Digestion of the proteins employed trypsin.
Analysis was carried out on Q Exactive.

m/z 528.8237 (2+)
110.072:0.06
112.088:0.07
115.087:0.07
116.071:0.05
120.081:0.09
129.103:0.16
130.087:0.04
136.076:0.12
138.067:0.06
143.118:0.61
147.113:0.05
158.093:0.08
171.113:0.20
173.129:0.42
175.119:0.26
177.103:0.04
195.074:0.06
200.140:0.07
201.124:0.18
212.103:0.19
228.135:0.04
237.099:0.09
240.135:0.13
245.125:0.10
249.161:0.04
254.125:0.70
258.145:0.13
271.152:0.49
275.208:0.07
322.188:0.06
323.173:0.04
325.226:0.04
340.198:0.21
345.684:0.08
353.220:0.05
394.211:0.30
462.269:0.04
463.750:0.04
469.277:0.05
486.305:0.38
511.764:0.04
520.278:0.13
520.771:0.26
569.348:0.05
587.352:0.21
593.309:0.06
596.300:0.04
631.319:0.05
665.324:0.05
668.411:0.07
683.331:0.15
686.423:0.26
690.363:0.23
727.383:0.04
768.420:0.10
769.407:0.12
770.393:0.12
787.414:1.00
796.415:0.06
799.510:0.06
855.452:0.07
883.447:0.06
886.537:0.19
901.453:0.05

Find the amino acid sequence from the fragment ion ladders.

Converting the precursor at m/z 528.8237 (2+) to neutral mass gives 1055.633 Da.

The y ladder begins at 19.018 (water plus a proton) and is read from the C-terminus:
y1 147.113: +128.095 = K
y2 275.208: +128.095 = K
y4 486.305: +211.097 = tentatively N + P, order unknown
y5 587.352: +101.047 = T
y6 686.423: +99.071 = V
y7 799.510: +113.087 = L/I
y8 886.537: +87.027 = S
From the final y ion to the full peptide (MH+): 170.10 = tentatively A + V, or G + L/I, order unknown

b ions read from the N-terminal end; the starting point is a proton (1.007):
b2 171.113: +170.106 = tentatively A + V, or G + L/I, order unknown
b3 258.145: +87.032 = S

Reading, N- to C-terminus: [gap 170.106]SLVT[gap 211.097]KK (unresolved stretches are given as masses). Leu and Ile weigh the same, so both are written L.

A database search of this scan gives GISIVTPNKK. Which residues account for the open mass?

170.106: GI, 170.106 by calculation
211.097: PN, 211.096 by calculation
Whole peptide: calculated 1055.634 Da, measured 1055.633.

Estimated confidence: 0.99
Fragment annotation:
143.12,a2
486.31,y4
686.42,y6
587.35,y5
340.20,internal PNK
171.11,b2
886.54,y8
129.10,y1-H2O
258.15,b3
240.14,b3-H2O
275.21,y2
799.51,y7
469.28,y4-NH3
147.11,y1
353.22,b4-H2O
130.09,y1-NH3